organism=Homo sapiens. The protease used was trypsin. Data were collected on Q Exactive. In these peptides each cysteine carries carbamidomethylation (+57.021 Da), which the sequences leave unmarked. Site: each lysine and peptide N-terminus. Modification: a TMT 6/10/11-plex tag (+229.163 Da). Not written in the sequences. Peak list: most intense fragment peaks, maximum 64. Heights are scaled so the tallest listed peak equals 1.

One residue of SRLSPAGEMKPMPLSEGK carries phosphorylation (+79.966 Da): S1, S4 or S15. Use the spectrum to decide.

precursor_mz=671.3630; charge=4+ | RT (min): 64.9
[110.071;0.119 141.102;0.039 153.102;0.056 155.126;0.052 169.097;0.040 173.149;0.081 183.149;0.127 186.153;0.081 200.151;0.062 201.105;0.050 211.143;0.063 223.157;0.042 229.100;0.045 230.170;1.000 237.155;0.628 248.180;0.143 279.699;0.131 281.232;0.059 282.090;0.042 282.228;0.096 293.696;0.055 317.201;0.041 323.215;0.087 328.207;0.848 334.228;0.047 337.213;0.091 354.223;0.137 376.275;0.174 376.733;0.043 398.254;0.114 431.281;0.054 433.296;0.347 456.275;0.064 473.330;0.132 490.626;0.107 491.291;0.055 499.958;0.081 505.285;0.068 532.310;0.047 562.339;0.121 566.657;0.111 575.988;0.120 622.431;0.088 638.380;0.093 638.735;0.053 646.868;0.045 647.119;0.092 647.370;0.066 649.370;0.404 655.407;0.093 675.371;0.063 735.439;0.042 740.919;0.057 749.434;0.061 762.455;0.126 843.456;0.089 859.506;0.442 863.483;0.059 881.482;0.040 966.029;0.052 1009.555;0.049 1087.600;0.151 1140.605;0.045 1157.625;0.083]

Fits S4, not S1: b2^2 at 237.155, b3^2 at 293.696 and b1 at 317.201. The fragment evidence, y4 at 649.370, y6 at 859.506 and y8 at 1087.600, agrees with S4 but not with S15. The site is S4, that is, SRLS[+79.9663]PAGEMKPMPLSEGK.

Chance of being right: 0.99
Interpreted peaks: 376.275 y1, 433.296 y2, 562.339 y3, 649.370 y4, 762.455 y5, 859.506 y6, 1087.600 y8, 881.482 y12^2, 317.201 b1, 237.155 b2^2, 293.696 b3^2, 456.275 b2-NH3, 655.407 b4-H3PO4, 328.207 b4-H3PO4^2, 376.733 b5-H3PO4^2, 1009.555 b8-H3PO4, 505.285 b8-H3PO4^2, 1140.605 b9-H3PO4, 749.434 b10-H3PO4^2, 863.483 b12-H3PO4^2, 646.868 precursor-H3PO4^4, 141.102 int(PA-CO), 169.097 int(PA), 183.149 int(PL-CO), 201.105 int(PM-CO), 211.143 int(PL), 229.100 int(PM), 675.371 int(GEMK), 843.456 int(PAGEMK), 230.170 whole tag, 647.119 precursor-H3PO4^4 13C, 647.370 precursor-H3PO4^4 13C2